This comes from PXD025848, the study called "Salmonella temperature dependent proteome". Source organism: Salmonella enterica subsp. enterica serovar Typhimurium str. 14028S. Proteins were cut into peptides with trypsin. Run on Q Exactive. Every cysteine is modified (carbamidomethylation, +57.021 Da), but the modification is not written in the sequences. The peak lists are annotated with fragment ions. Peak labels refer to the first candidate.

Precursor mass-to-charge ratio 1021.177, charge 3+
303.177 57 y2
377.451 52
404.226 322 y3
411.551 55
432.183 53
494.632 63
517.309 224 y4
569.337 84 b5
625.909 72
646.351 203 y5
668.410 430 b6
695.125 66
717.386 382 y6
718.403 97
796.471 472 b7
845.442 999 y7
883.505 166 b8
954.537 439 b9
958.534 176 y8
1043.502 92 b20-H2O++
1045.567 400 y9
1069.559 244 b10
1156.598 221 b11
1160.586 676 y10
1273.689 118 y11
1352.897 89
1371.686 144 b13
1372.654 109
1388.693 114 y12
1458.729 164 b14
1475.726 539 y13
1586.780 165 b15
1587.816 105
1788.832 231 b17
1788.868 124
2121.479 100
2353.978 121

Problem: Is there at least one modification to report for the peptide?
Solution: Yes, this peptide carries deamidation on N10.

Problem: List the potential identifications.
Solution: VRELAVQSAN[Deamidated]STNSQSDLDSIQAEITQR
Assignment confidence: very strong, 98%
Other candidates: none

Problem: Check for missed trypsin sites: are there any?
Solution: 1 missed, following R2.

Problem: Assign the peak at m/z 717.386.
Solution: m/z 717.386, ion y6, the last 6 residues (AEITQR), charge 1+.